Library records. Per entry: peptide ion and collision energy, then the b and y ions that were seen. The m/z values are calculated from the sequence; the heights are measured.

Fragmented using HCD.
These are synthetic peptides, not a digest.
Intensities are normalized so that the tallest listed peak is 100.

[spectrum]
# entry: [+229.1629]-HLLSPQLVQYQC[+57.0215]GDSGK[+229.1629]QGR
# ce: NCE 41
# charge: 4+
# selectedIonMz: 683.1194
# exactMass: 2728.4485
Peak,Mass,I,Annotation
1,175.119,31,y1
2,232.140,13,y2
3,340.718,20,b4²⁺
4,367.229,72,b1
5,389.245,16,b5²⁺
6,431.259,69,y6²⁺
7,453.274,40,b6²⁺
8,480.313,84,b2
9,509.816,13,b7²⁺
10,517.283,14,y8²⁺
11,593.397,58,b3
12,597.298,31,y9²⁺
13,661.328,13,y10²⁺
14,680.429,100,b4
15,742.859,54,y11²⁺
16,806.889,30,y12²⁺
17,856.423,27,y13²⁺
18,861.510,14,y6
19,905.541,21,b6
20,912.965,16,y14²⁺
21,1018.625,8,b7

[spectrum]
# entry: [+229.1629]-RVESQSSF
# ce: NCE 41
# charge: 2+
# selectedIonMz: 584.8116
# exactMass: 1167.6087
Peak,Mass,I,Annotation
1,166.086,100,y1
2,253.118,48,y2
3,340.150,2,y3
4,351.211,26,b4²⁺
5,415.240,56,b5²⁺
6,458.756,39,b6²⁺
7,485.340,6,b2
8,502.272,23,b7²⁺
9,614.382,30,b3
10,701.414,46,b4
11,829.473,36,b5
12,916.505,14,b6
13,1003.537,6,b7

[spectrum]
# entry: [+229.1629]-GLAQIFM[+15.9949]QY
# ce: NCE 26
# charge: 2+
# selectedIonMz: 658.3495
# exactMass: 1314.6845
Peak,Mass,I,Annotation
1,182.081,7,y1
2,310.140,21,y2
3,400.276,4,b2
4,457.175,18,y3
5,471.313,10,b3
6,599.371,42,b4
7,604.244,8,y4
8,712.456,100,b5
9,859.524,93,b6
10,1006.559,54,b7
11,1134.618,4,b8

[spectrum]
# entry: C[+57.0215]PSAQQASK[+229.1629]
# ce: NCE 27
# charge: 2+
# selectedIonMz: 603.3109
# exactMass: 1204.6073
Peak,Mass,I,Annotation
1,258.091,19,b2
2,345.123,22,b3
3,376.276,41,y1
4,416.160,38,b4
5,463.308,100,y2
6,523.296,43,y8²⁺
7,534.345,82,y3
8,544.218,36,b5
9,662.403,60,y4
10,743.314,26,b7
11,790.462,36,y5
12,861.499,19,y6
13,948.531,29,y7

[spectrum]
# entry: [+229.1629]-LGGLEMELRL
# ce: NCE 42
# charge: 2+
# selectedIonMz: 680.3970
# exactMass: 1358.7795
Peak,Mass,I,Annotation
1,132.102,7,y1
2,288.203,68,y2
3,343.254,47,b1
4,400.276,10,b2
5,401.287,62,y3
6,457.297,24,b3
7,570.381,35,b4
8,661.370,22,y5
9,699.424,100,b5
10,790.413,8,y6
11,830.464,40,b6
12,959.507,54,b7
13,960.518,25,y8
14,1017.540,35,y9
15,1072.591,11,b8

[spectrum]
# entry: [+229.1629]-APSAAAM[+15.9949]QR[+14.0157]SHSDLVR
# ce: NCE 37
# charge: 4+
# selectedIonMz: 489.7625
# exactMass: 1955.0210
Peak,Mass,I,Annotation
1,175.119,14,y1
2,274.187,3,y2
3,301.207,63,b1
4,371.204,2,y9³⁺
5,387.271,19,y3
6,398.260,2,b2
7,420.216,3,y10³⁺
8,443.895,5,y11³⁺
9,467.574,6,y12³⁺
10,485.292,62,b3
11,485.584,2,b12³⁺
12,491.253,2,y13³⁺
13,492.273,7,y8²⁺
14,502.298,8,y4
15,523.926,3,b13³⁺
16,556.329,100,b4
17,572.311,2,b9²⁺
18,589.330,20,y5
19,615.827,3,b10²⁺
20,627.366,35,b5
21,629.820,17,y10²⁺
22,665.338,23,y11²⁺
23,698.403,8,b6
24,700.857,16,y12²⁺
25,726.389,3,y6
26,736.375,5,y13²⁺
27,779.891,4,y14²⁺
28,813.421,4,y7

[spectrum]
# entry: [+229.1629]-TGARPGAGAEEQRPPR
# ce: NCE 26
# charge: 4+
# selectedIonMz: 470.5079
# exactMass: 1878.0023
Peak,Mass,I,Annotation
1,175.119,4,y1
2,308.192,33,b4²⁺
3,327.196,93,y5²⁺
4,369.224,15,y3
5,391.717,22,y6²⁺
6,422.218,11,y12³⁺
7,449.259,6,b8²⁺
8,456.238,4,y7²⁺
9,484.777,11,b9²⁺
10,504.269,15,b13³⁺
11,516.938,4,y15³⁺
12,520.268,7,y9²⁺
13,549.299,37,b10²⁺
14,555.786,4,y10²⁺
15,568.971,2,b15³⁺
16,584.297,9,y11²⁺
17,613.820,100,b11²⁺
18,632.823,39,y12²⁺
19,677.849,4,b12²⁺

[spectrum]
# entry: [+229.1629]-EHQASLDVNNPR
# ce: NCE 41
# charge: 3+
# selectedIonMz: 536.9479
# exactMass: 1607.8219
Peak,Mass,I,Annotation
1,175.119,7,y1
2,248.639,19,b2²⁺
3,272.172,20,y2
4,312.669,71,b3²⁺
5,348.187,19,b4²⁺
6,359.213,51,b1
7,386.215,6,y3
8,391.703,7,b5²⁺
9,496.272,100,b2
10,500.258,20,y4
11,505.759,4,b7²⁺
12,599.326,45,y5
13,624.330,11,b3
14,695.367,5,b4
15,714.353,41,y6
16,782.399,3,b5
17,827.437,16,y7
18,914.469,26,y8
19,985.506,13,y9

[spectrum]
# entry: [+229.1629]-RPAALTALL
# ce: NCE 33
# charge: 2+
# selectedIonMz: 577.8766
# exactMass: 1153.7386
Peak,Mass,I,Annotation
1,132.102,4,y1
2,245.186,16,y2
3,313.203,1,b4²⁺
4,369.745,4,b5²⁺
5,386.271,4,b1
6,420.269,21,b6²⁺
7,455.787,96,b7²⁺
8,512.329,100,b8²⁺
9,625.398,1,b4
10,738.482,5,b5
11,839.530,7,b6
12,910.567,28,b7
13,1023.651,5,b8

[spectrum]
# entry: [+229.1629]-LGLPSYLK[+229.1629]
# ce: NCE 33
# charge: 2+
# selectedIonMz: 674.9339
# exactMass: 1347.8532
Peak,Mass,I,Annotation
1,343.254,40,b1
2,376.276,35,y1
3,400.276,50,b2
4,418.758,4,y5²⁺
5,489.360,14,y2
6,513.360,100,b3
7,610.413,2,b4
8,652.423,7,y3
9,697.445,4,b5
10,739.455,4,y4
11,836.508,69,y5
12,860.508,5,b6
13,949.592,4,y6
14,973.592,5,b7
15,1006.613,17,y7

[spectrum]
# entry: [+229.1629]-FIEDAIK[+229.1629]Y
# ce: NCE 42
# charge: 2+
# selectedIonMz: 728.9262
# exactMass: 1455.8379
Peak,Mass,I,Annotation
1,377.239,59,b1
2,490.323,23,b2
3,539.339,39,y2
4,619.365,18,b3
5,638.389,4,b7²⁺
6,652.423,13,y3
7,723.460,28,y4
8,734.392,100,b4
9,805.429,44,b5
10,838.487,8,y5
11,918.513,17,b6
12,967.530,9,y6
13,1080.614,6,y7

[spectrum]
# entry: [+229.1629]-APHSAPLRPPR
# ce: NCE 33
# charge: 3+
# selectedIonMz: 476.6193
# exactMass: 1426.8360
Peak,Mass,I,Annotation
1,175.119,19,y1
2,268.163,61,b3²⁺
3,272.172,2,y2
4,301.207,52,b1
5,311.679,75,b4²⁺
6,319.708,2,y5²⁺
7,347.198,30,b5²⁺
8,368.235,24,y6²⁺
9,369.224,40,y3
10,395.724,5,b6²⁺
11,398.260,25,b2
12,403.753,7,y7²⁺
13,447.269,12,y8²⁺
14,452.266,2,b7²⁺
15,515.799,12,y9²⁺
16,525.326,4,y4
17,530.317,21,b8²⁺
18,535.319,15,b3
19,564.325,100,y10²⁺
20,622.351,15,b4
21,627.369,9,b10²⁺
22,693.388,14,b5
23,735.462,21,y6
24,806.500,5,y7
25,893.532,7,y8
26,903.525,2,b7

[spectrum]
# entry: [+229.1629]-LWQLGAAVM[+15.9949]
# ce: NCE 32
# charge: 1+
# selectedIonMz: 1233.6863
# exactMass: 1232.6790
Peak,Mass,I,Annotation
1,166.053,3,y1
2,265.122,4,y2
3,343.254,38,b1
4,529.334,39,b2
5,577.301,4,y6
6,657.392,100,b3
7,770.476,69,b4
8,827.498,58,b5
9,891.439,3,y8
10,898.535,94,b6
11,969.572,66,b7
12,1068.640,54,b8

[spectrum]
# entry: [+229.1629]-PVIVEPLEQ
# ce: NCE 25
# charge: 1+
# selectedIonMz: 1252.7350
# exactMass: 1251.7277
Peak,Mass,I,Annotation
1,426.291,12,b2
2,486.256,8,y4
3,539.375,29,b3
4,615.298,2,y5
5,638.444,37,b4
6,767.486,100,b5
7,827.451,1,y7
8,864.539,3,b6
9,977.623,10,b7
10,1106.666,27,b8